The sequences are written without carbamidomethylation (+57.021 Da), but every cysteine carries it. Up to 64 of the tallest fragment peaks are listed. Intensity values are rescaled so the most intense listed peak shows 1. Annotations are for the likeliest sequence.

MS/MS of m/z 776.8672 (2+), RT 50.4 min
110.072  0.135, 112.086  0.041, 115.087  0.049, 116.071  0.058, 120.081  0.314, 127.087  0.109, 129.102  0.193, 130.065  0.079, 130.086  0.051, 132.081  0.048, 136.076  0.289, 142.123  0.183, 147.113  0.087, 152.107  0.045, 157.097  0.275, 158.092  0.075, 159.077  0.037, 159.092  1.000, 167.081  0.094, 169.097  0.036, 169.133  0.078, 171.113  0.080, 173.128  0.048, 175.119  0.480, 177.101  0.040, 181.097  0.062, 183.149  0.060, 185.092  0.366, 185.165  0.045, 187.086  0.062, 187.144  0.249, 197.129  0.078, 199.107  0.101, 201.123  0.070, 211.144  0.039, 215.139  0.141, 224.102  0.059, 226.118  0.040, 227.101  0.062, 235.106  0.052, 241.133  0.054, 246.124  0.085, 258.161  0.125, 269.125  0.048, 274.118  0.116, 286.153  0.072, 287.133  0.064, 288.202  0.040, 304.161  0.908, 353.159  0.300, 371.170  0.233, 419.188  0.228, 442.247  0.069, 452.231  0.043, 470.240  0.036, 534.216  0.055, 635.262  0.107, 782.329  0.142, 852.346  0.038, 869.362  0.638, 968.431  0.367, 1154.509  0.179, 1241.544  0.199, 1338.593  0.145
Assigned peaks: 159.092: immonium W, 304.161: y2, 869.362: y7, 175.119: y1, 968.431: y8, 185.092: PS internal, 120.081: immonium F, 353.159: PSW-H2O internal, 157.097: PS-CO internal, 187.144: a2, 371.170: PSW internal, 419.188: y3, 1241.544: y10, 1154.509: y9, 1338.593: y11, 782.329: y6, 215.139: b2, 274.118: SW internal, 635.262: y5, 199.107: TP internal, 167.081: PS-H2O internal, 246.124: SW-CO internal, 171.113: TP-CO internal, 197.129: b2-H2O, 158.092: y1-NH3, 286.153: y2-H2O, 287.133: y2-NH3, 181.097: TP-H2O internal, 534.216: y4, 235.106: SF internal, 112.086: immonium R-NH3, 470.240: PSWV internal
Potential peptides:
#1 ITPSWVSFTDDER 99%
Mods: none; Molecular formula: C69H101N17O24; Mass error: -0.4 ppm; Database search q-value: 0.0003

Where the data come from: Cleavage enzyme: trypsin. Fragmentation: HCD.